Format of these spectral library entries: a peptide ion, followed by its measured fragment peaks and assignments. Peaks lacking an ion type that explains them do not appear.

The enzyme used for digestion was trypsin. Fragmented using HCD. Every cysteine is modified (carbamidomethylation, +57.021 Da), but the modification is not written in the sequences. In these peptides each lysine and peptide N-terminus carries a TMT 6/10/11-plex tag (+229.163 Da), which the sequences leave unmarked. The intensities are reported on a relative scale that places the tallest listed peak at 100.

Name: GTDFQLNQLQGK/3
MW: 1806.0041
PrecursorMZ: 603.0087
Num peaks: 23
120.080 44 F immonium
228.133 5 LN internal
230.169 29 cleaved tag
243.107 7 NQ internal
276.133 3 FQ internal
287.190 4 b1
376.273 22 y1
388.237 4 b2
433.295 54 y2
503.263 100 b3
543.342 5 y3-H2O
544.324 17 y3-NH3
561.352 44 y3
622.335 7 a4
650.330 41 b4
674.435 16 y4
750.392 19 a5
778.387 67 b5
785.466 4 y5-NH3
863.476 5 a6
891.471 11 b6
916.535 3 y6
1005.511 7 b7
Estimated probability: 90%

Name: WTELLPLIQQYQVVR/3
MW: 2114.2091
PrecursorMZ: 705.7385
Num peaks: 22
136.075 15 Y immonium
175.118 24 y1
183.148 36 LP-CO internal
211.143 31 LP internal
230.169 43 cleaved tag
292.128 11 QY internal
501.311 10 y4
517.294 11 b2
618.339 10 a3
646.335 93 b3
664.373 27 y5
731.424 17 a4
759.418 100 b4
792.430 29 y6
844.504 11 a5
872.501 80 b5
903.462 16 y7-NH3
920.488 45 y7
1033.571 31 y8
1082.635 11 b7
1146.654 12 y9
1243.708 25 y10
Estimated probability: 99%

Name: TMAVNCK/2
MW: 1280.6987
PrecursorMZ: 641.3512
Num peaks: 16
230.169 100 cleaved tag
303.221 15 a1
331.216 31 b1
376.273 23 y1
434.261 7 a2
462.255 33 b2
505.297 11 a3
533.291 47 b3
536.302 19 y2
604.364 6 a4
632.359 21 b4
650.344 32 y3
746.399 15 b5
749.411 14 y4
820.448 15 y5
951.487 15 y6
Estimated probability: 99%

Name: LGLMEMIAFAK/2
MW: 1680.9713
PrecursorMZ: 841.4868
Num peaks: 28
230.169 100 cleaved tag
261.089 7 ME internal
315.257 21 a1
343.252 25 b1
372.278 8 a2
376.273 35 y1
400.273 43 b2
447.310 25 y2
485.361 22 a3
513.356 39 b3
594.377 31 y3
616.401 7 a4
644.395 24 b4
665.413 42 y4
745.442 14 a5
773.436 73 b5
778.496 18 y5
876.481 11 a6
904.475 68 b6
909.535 16 y6
989.564 9 a7
1017.559 37 b7
1038.578 13 y7
1088.595 35 b8
1169.616 13 y8
1235.663 15 b9
1306.703 7 b10
1339.722 13 y10
Estimated probability: 99%